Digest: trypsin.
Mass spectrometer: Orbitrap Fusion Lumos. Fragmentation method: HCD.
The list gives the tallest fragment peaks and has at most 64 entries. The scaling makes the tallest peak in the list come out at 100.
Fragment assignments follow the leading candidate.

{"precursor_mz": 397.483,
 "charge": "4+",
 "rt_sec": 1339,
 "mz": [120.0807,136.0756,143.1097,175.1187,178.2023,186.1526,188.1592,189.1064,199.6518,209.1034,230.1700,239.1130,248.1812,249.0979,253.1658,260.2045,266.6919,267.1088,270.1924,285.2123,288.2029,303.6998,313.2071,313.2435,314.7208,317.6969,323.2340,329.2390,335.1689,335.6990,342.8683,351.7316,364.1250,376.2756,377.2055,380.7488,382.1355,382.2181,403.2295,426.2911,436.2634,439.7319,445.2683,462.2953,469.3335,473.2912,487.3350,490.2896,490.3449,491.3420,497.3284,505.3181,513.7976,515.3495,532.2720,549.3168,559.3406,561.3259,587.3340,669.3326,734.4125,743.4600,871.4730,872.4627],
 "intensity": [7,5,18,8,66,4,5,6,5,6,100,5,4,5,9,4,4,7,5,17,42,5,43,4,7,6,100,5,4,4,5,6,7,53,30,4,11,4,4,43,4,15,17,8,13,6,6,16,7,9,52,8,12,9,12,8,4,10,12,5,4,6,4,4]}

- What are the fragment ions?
  - y1, 376.2756
- y2++, 266.6919
- y3++, 323.2340
- y4++, 380.7488
- y5++, 445.2683
- y6++, 513.7976
- y6+++, 342.8683
- y7++, 549.3168
- b1, 377.2055
- b2, 490.2896
- b3, 561.3259
- y2-NH3, 515.3495
- y3-NH3++, 314.7208
- y4-NH3, 743.4600
- y5-H2O++, 436.2634
- b2-CH4SO, 426.2911
- b3-CH4SO, 497.3284
- a2, 462.2953
- internal-HED-H2O, 364.1250
- internal-HED, 382.1355
- intact tag, 230.1700

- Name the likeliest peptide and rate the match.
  {"(+229.16)-M(+15.99)LAHEDLRK(+229.16)": "almost certain"}

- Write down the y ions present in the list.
  y1, y2, y3, y4, y5, y6 and y7.

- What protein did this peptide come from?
  ADP-ribosylation factor-like protein 5A (Arl5a, Q80ZU0), residues 109 to 117 (other genes whose proteins hold it: 1).